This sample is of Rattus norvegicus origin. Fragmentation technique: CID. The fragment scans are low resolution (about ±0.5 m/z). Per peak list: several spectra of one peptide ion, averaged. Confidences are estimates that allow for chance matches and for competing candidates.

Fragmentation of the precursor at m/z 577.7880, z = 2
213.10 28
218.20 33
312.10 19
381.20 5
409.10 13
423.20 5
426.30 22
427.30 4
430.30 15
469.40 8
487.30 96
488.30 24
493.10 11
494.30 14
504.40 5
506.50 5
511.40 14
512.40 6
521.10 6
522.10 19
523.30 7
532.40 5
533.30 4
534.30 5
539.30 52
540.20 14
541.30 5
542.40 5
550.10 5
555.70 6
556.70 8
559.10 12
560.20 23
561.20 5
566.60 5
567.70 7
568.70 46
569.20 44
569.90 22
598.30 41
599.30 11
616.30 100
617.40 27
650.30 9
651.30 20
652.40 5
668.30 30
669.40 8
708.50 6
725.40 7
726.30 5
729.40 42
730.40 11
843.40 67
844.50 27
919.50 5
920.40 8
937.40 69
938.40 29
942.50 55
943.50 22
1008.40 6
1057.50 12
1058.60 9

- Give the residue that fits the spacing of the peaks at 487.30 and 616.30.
  The residue matching the gap of 129.00 is glutamate (E), residue mass 129.04.

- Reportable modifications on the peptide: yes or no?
  No, there is none to report.

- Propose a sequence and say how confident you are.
  PDVNIEGPDAK (99%)

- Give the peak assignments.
  b2 = 213.10; y2 = 218.20; b3 = 312.10; b4-NH3 = 409.10; b4 = 426.30; b4 iso1 = 427.30; y4 = 430.30; y5 = 487.30; y5 iso1 = 488.30; b5 = 539.30; b5 iso1 = 540.20; precursor-H2O²⁺ = 568.70; y6 = 616.30; y6 iso1 = 617.40; b6-H2O = 650.30; b6-NH3 = 651.30; b6-NH3 iso1 = 652.40; b6 = 668.30; b6 iso1 = 669.40; b7 = 725.40; y7 = 729.40; y7 iso1 = 730.40; y8 = 843.40; y8 iso1 = 844.50; b9-H2O = 919.50; b9-NH3 = 920.40; b9 = 937.40; b9 iso1 = 938.40; y9 = 942.50; y9 iso1 = 943.50; b10 = 1008.40; y10 = 1057.50; y10 iso1 = 1058.60